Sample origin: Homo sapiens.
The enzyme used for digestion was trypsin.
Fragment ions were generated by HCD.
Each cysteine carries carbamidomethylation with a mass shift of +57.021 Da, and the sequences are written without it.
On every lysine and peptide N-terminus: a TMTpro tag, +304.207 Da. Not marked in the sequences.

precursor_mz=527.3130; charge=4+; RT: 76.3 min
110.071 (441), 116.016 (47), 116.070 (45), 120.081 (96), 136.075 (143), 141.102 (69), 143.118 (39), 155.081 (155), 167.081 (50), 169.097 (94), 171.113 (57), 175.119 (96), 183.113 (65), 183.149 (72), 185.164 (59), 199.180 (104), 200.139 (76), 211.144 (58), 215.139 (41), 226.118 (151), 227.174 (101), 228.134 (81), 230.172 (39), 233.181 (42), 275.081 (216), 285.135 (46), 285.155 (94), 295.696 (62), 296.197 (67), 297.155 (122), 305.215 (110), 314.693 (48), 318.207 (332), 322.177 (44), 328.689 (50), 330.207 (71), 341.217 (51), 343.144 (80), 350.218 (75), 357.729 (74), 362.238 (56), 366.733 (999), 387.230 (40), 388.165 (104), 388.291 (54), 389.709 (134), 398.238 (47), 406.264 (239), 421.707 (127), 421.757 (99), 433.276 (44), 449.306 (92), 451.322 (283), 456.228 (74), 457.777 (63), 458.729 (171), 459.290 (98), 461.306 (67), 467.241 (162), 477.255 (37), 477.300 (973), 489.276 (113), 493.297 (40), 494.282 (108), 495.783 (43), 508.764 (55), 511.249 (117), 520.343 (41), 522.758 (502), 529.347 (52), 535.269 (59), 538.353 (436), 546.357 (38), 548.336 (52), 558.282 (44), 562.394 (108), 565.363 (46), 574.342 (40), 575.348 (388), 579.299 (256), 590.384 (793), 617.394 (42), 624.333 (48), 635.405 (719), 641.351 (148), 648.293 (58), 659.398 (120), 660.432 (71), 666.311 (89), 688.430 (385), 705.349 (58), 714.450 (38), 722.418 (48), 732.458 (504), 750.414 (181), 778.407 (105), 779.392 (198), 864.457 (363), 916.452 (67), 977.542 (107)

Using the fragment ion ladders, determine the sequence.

Taking the precursor at m/z 527.3130 with its charge of 4+, we get a neutral mass of 2105.223 Da.

y ions: C-terminus first, starting mass water plus a proton (19.018):
y1 451.322: +432.304 = K(+304.21)
y2 538.353: +87.031 = S
y3 635.405: +97.052 = P
y4 732.458: +97.053 = P
Difference between MH+ and the last y ion: 1373.77 = an open gap

b ladder as read from the N-terminus, with a proton (1.007) as the base:
b1 406.264: +405.257 = T with the terminal +304.21
b2 477.300: +71.036 = A
b3 590.384: +113.084 = L/I
b4 750.414: +160.030 = C(+57.02)
b5 864.457: +114.043 = N
b6 977.542: +113.085 = L/I

b 977.542 plus y 732.458 differs from the neutral mass plus two protons by 397.24 = an open gap

Partial sequence: TALCNL[gap 397.24]PPSK. L stands for leucine or isoleucine, which have the same mass.

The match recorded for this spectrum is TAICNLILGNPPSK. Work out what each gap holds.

The gap of 397.24 is ILGN, calculated 397.233.
Its calculated mass is 2105.216 Da, and the precursor gives 2105.223.

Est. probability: 99%
What each peak is: {"int LG-CO": 143.118, "int LG": 171.113, "int LI-CO": 199.180, "int NL-CO": 200.139, "int LI": 227.174, "int NL": 228.134, "int CN": 275.081, "int LGN": 285.155, "intact tag": 305.215, "y3++": 318.207, "int NLI": 341.217, "y4-H2O++": 357.729, "y4++": 366.733, "int ICN": 388.165, "int ILGN": 398.238, "b1": 406.264, "a2": 449.306, "y1": 451.322, "b2-H2O": 459.290, "b2": 477.300, "y2-H2O": 520.343, "y2": 538.353, "a3": 562.394, "b3": 590.384, "y3-H2O": 617.394, "y3": 635.405, "y4-H2O": 714.450, "a4": 722.418, "y4": 732.458, "b4": 750.414, "b5": 864.457, "b6": 977.542}